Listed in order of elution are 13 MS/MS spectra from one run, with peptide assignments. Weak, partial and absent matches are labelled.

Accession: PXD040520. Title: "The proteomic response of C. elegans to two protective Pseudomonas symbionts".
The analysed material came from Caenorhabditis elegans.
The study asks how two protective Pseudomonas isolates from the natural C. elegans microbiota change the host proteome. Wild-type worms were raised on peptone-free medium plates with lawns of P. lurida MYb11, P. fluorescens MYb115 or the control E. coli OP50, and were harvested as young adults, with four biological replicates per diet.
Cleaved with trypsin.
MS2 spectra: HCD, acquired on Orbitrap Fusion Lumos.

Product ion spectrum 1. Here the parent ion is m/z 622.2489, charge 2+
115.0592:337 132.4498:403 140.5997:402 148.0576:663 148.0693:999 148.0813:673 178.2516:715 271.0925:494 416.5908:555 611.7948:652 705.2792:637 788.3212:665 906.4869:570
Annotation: 788.3212 [y6-CH4SO], 705.2792 [y5]
Interpretation: EYVM(+15.99)C(+57.02)HTC(+57.02)K (prob. 60%)

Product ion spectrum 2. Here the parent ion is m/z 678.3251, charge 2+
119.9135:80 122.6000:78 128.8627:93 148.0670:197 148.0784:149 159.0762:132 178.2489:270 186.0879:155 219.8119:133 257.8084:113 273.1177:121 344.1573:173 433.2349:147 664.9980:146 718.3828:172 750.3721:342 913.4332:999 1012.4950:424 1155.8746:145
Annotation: 913.4332 [y8], 1012.4950 [y9], 750.3721 [y7], 344.1573 [b4], 186.0879 [int. GQ], 433.2349 [y4], 159.0762 [b2], 273.1177 [int. SGQ]
Interpretation: ASGQVYSTETNAK (prob. 90%)
Mods: none
Calculated mass: 1354.6365 Da
Bond coverage: 5 of 12
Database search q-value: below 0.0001

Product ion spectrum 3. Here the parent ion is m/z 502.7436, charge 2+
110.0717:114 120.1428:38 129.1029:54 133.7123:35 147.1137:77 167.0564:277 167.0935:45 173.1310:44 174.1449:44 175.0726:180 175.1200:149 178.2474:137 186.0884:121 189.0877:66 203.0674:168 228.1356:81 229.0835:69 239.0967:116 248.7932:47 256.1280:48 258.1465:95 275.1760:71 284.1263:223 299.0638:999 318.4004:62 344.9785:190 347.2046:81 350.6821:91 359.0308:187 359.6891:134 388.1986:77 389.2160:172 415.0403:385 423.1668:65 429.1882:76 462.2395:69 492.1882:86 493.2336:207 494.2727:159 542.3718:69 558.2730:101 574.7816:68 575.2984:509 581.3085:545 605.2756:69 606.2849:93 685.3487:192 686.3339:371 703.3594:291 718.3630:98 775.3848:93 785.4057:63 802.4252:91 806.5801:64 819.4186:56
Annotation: 575.2984 [y4], 686.3339 [y5-NH3], 703.3594 [y5], 284.1263 [b3-H2O], 175.0726 [a2], 389.2160 [y3], 203.0674 [b2], 558.2730 [y4-NH3], 258.1465 [y2-NH3], 802.4252 [y6], 147.1137 [y1], 429.1882 [int. QWN], 275.1760 [y2], 785.4057 [y6-NH3], 129.1029 [y1-H2O]
Interpretation: DSVQWNQK (prob. 99%)
Mods: none
Calculated mass: 1003.4723 Da
Bond coverage: 6 of 7
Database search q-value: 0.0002

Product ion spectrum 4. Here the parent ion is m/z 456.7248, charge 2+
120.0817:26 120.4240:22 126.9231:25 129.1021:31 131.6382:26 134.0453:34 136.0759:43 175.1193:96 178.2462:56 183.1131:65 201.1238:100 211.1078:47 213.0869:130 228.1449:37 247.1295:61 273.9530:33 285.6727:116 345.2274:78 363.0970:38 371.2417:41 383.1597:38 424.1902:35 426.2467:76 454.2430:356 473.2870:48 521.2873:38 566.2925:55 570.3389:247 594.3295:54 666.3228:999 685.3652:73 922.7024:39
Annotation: 666.3228 [b6], 454.2430 [b4], 213.0869 [int. PD], 426.2467 [a4], 247.1295 [y2], 228.1449 [b2], 134.0453 [y1]
Interpretation: RAPEPDLD (prob. 98%)
Mods: none
Calculated mass: 911.4349 Da
Bond coverage: 4 of 7
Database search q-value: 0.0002

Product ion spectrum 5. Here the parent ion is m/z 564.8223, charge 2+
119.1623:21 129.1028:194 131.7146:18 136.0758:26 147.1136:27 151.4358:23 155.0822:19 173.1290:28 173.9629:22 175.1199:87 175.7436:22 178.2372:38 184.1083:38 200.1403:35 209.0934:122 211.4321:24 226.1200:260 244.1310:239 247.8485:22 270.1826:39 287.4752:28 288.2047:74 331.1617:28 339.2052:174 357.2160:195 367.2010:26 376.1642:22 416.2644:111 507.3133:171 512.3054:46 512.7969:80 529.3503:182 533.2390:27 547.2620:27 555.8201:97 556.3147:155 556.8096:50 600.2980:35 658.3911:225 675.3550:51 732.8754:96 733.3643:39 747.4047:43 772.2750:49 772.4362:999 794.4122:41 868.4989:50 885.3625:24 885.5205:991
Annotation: 772.4362 [y6], 885.5205 [y7], 226.1200 [b2-H2O], 244.1310 [b2], 658.3911 [y5], 357.2160 [b3], 529.3503 [y4], 339.2052 [b3-H2O], 507.3133 [y8 2+], 556.3147 [parent-NH3 2+], 416.2644 [y3], 555.8201 [parent-H2O 2+], 175.1199 [y1], 288.2047 [y2], 868.4989 [y7-NH3], 600.2980 [b5]
Interpretation: DKLNELQLR (prob. 99%)
Mods: none
Calculated mass: 1127.6299 Da
Bond coverage: 8 of 8
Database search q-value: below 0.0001

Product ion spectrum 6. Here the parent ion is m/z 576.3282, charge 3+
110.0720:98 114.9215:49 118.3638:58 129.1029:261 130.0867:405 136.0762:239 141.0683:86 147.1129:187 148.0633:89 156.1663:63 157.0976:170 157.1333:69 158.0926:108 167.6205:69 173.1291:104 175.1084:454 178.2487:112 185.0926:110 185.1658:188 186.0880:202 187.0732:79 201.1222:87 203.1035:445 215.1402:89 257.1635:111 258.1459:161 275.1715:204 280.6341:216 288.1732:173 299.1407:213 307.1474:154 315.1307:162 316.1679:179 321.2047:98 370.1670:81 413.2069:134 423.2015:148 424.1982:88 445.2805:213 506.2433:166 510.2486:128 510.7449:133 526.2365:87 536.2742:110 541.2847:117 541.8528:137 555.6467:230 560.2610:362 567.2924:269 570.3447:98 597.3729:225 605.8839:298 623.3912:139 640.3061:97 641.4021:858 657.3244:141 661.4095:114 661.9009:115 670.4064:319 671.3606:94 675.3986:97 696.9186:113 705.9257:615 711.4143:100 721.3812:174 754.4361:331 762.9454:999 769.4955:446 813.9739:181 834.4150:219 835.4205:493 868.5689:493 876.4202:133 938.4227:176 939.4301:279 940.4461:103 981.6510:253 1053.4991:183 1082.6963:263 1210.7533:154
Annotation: 762.9454 [y14 2+], 641.4021 [y6], 705.9257 [y13 2+], 868.5689 [y8], 175.1084 [a2], 769.4955 [y7], 203.1035 [b2], 130.0867 [y1-NH3], 754.4361 [y14-NH3 2+], 670.4064 [y12 2+], 605.8839 [y11 2+], 1082.6963 [y10], 129.1029 [y1-H2O], 981.6510 [y9], 597.3729 [y11-NH3 2+], 445.2805 [y4], 299.1407 [b3-H2O], 275.1715 [y2], 186.0880 [int. NA], 147.1129 [y1], 157.0976 [int. VG], 315.1307 [int. NAE], 258.1459 [y2-NH3], 1210.7533 [y11], 541.8528 [y10 2+], 661.9009 [y12-NH3 2+], 661.4095 [y12-H2O 2+], 696.9186 [y13-H2O 2+], 257.1635 [y2-H2O], 185.0926 [b2-H2O], 158.0926 [int. NA-CO], 321.2047 [y6 2+], 215.1402 [int. TL]
Interpretation: TTNAEQTLVKPVGIQK (prob. 99%)
Mods: none
Calculated mass: 1725.9625 Da
Bond coverage: 12 of 15
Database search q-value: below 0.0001

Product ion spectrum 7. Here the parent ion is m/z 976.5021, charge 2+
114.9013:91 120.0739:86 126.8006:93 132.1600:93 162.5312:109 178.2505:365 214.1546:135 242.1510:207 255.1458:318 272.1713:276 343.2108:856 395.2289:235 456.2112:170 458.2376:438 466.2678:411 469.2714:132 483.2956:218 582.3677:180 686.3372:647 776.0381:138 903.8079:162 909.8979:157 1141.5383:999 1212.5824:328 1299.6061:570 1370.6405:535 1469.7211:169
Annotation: 1141.5383 [y10], 686.3372 [y6], 1299.6061 [y12], 1370.6405 [y13], 466.2678 [b5-NH3], 1212.5824 [y11], 395.2289 [b4-NH3], 483.2956 [b5], 242.1510 [b2], 582.3677 [b6], 456.2112 [int. PETQ], 1469.7211 [y14], 214.1546 [a2]
Interpretation: QIVAAVASAPETQPEESPK (prob. 90%)
Mods: none
Calculated mass: 1950.9898 Da
Bond coverage: 7 of 18
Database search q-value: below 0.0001

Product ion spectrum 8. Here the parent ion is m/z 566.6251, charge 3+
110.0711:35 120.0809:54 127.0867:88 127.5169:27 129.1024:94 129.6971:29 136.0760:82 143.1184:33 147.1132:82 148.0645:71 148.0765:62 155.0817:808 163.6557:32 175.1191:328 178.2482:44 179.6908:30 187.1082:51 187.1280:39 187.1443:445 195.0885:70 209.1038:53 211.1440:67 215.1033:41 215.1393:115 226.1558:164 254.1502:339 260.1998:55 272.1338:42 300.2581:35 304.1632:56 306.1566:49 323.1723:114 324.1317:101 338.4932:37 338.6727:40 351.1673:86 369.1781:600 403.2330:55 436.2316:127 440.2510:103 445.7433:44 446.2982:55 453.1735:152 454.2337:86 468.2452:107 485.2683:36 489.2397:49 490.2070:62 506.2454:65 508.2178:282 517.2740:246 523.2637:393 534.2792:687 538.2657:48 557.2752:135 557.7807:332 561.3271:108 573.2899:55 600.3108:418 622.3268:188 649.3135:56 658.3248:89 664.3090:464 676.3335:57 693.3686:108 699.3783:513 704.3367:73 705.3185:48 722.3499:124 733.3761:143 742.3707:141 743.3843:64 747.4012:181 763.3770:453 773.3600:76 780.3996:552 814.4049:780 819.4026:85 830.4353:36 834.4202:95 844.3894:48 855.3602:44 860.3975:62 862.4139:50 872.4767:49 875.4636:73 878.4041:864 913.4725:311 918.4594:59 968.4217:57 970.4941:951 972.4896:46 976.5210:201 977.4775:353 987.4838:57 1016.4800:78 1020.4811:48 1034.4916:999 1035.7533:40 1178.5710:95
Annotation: 780.3996 [y7], 763.3770 [y7-NH3], 187.1443 [a2], 523.2637 [y4], 175.1191 [y1], 508.2178 [int. PAHSD], 976.5210 [y9], 622.3268 [y5], 742.3707 [y14 2+], 436.2316 [y3], 722.3499 [b7], 215.1393 [b2], 693.3686 [y6], 1178.5710 [y11], 658.3248 [y12 2+], 819.4026 [b8], 704.3367 [b7-H2O], 918.4594 [b9], 676.3335 [y6-NH3], 987.4838 [b10-H2O], 304.1632 [b6 2+], 649.3135 [y12-H2O 2+], 120.0809 [imm(F)], 306.1566 [int. PAH], 272.1338 [y2-NH3], 338.6727 [y6-NH3 2+], 110.0711 [imm(H)]
Interpretation: TLPAHSDPVSAVSFNR (prob. 99%)
Mods: none
Calculated mass: 1696.8533 Da
Bond coverage: 12 of 15
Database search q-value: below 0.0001

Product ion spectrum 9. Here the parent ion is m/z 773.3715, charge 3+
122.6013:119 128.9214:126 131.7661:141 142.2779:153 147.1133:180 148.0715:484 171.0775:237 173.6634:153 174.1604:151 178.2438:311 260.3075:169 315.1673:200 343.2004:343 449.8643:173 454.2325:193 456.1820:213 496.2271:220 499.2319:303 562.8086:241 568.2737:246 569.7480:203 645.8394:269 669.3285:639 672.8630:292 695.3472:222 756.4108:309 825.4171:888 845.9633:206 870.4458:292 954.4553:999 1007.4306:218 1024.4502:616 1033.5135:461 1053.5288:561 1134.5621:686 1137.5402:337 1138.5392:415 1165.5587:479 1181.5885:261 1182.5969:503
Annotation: 954.4553 [y9], 825.4171 [y8], 669.3285 [y6], 1024.4502 [b10], 1053.5288 [y10], 1138.5392 [b11 isotope], 1137.5402 [b11], 1181.5885 [y11], 568.2737 [y5], 171.0775 [b2-H2O], 1007.4306 [b10-NH3], 456.1820 [b9 2+], 315.1673 [int. VTN], 454.2325 [y4], 147.1133 [y1]
Interpretation: TSNNDAGHNLIQVEGVTNSGYK (prob. 90%)
Mods: none
Calculated mass: 2317.0935 Da
Bond coverage: 10 of 21
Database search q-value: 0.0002

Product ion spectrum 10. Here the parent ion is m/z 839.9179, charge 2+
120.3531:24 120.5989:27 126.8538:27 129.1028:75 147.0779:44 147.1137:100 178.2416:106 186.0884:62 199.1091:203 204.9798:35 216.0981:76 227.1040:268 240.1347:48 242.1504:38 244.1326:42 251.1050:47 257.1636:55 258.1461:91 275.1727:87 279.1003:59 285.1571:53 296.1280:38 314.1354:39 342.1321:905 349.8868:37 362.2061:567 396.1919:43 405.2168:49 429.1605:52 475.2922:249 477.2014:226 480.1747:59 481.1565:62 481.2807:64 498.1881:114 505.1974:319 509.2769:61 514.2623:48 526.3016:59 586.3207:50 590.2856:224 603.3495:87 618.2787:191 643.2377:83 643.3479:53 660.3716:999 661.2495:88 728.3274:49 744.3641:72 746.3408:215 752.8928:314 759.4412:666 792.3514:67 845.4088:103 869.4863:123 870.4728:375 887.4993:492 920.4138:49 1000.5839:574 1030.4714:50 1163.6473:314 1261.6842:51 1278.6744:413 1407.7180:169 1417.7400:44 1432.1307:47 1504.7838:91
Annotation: 660.3716 [y6], 342.1321 [int. PED], 759.4412 [y7], 1000.5839 [y9], 362.2061 [y3], 887.4993 [y8], 1278.6744 [y11], 870.4728 [y8-NH3], 505.1974 [int. PEDY], 752.8928 [y13 2+], 1163.6473 [y10], 227.1040 [int. PE], 475.2922 [y4], 746.3408 [int. PEDYLQ], 199.1091 [int. PE-CO], 618.2787 [int. PEDYL], 1407.7180 [y12], 869.4863 [y8-H2O], 498.1881 [b5-H2O], 147.1137 [y1], 258.1461 [y2-NH3], 1504.7838 [y13], 661.2495 [b6-H2O], 603.3495 [y5], 275.1727 [y2], 216.0981 [int. SQ], 129.1028 [y1-H2O], 792.3514 [b7], 186.0884 [int. GQ], 279.1003 [int. DY], 257.1636 [y2-H2O], 285.1571 [int. QVG], 643.3479 [y6-NH3], 586.3207 [y5-NH3], 405.2168 [int. YLQ], 920.4138 [b8], 251.1050 [int. DY-CO], 147.0779 [a2], 244.1326 [a3], 314.1354 [int. SPE], 242.1504 [int. LQ], 296.1280 [int. SPE-H2O]
Interpretation: SSPEDYLQVGQISQK (prob. 99%)
Mods: none
Calculated mass: 1677.8210 Da
Bond coverage: 13 of 14
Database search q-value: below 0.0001

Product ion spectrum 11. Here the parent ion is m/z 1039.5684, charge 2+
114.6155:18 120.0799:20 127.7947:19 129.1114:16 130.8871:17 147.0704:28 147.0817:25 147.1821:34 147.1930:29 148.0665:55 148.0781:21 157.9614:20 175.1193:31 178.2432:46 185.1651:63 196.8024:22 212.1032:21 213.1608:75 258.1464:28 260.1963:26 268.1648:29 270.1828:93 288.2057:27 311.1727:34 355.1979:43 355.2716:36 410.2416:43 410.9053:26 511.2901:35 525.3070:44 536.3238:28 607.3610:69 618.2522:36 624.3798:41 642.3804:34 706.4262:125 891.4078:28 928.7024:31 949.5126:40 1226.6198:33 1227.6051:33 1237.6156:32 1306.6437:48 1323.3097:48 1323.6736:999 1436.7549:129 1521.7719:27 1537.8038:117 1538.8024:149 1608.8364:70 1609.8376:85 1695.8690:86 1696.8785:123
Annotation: 1323.6736 [y11], 1538.8024 [y13 isotope], 1436.7549 [y12], 706.4262 [y6], 1696.8785 [y15 isotope], 1537.8038 [y13], 270.1828 [b3], 1695.8690 [y15], 1609.8376 [y14 isotope], 213.1608 [b2], 1608.8364 [y14], 607.3610 [y5], 185.1651 [a2], 1306.6437 [y11-NH3], 624.3798 [b7-H2O], 949.5126 [y8], 618.2522 [int. PNYQD], 642.3804 [b7], 1226.6198 [y10], 175.1193 [y1], 258.1464 [int. GLS], 536.3238 [y4], 288.2057 [y2], 212.1032 [int. PN], 120.0799 [imm(F)]
Interpretation: LVGLSATLPNYQDVATFLR (prob. 99%)
Mods: none
Calculated mass: 2077.1208 Da
Bond coverage: 14 of 18
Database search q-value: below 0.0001

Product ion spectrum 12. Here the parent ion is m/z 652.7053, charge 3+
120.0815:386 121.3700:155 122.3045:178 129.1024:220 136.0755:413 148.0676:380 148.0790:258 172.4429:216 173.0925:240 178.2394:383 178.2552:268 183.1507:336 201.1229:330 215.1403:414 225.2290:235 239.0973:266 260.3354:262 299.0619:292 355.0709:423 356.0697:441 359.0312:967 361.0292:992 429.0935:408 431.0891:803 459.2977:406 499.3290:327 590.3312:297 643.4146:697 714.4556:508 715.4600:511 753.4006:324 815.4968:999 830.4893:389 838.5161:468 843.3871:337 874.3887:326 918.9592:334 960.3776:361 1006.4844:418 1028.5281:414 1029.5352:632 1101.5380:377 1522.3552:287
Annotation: 815.4968 [y8], 643.4146 [y6], 714.4556 [y7], 1028.5281 [b9], 459.2977 [y4], 173.0925 [b2], 129.1024 [y1-H2O]
Interpretation: ATLEKEIENITAAIAQLK (prob. 90%)
Mods: none
Calculated mass: 1955.0939 Da
Bond coverage: 6 of 17
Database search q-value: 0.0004

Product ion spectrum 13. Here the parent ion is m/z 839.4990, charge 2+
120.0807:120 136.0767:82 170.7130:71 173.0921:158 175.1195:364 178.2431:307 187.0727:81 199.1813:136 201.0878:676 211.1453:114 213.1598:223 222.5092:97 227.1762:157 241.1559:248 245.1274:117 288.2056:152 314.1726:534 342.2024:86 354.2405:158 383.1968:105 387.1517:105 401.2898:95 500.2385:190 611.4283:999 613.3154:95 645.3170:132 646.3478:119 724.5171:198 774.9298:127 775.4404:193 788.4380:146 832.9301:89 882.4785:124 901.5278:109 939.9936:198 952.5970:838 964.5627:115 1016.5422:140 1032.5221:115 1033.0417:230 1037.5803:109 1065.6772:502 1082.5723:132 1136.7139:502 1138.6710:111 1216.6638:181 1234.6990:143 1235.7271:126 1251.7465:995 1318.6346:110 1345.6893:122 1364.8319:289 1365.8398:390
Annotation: 611.4283 [y5], 1251.7465 [y11], 952.5970 [y8], 201.0878 [b2], 314.1726 [b3], 1065.6772 [y9], 1136.7139 [y10], 1365.8398 [y12 isotope], 175.1195 [y1], 1364.8319 [y12], 724.5171 [y6], 173.0921 [a2], 227.1762 [int. II], 288.2056 [y2], 199.1813 [int. II-CO], 211.1453 [int. LP], 613.3154 [b6], 401.2898 [y3], 342.2024 [int. IID], 187.0727 [int. DA]
Interpretation: AEIIDALNNLPILIR (prob. 99%)
Mods: none
Calculated mass: 1676.9825 Da
Bond coverage: 11 of 14
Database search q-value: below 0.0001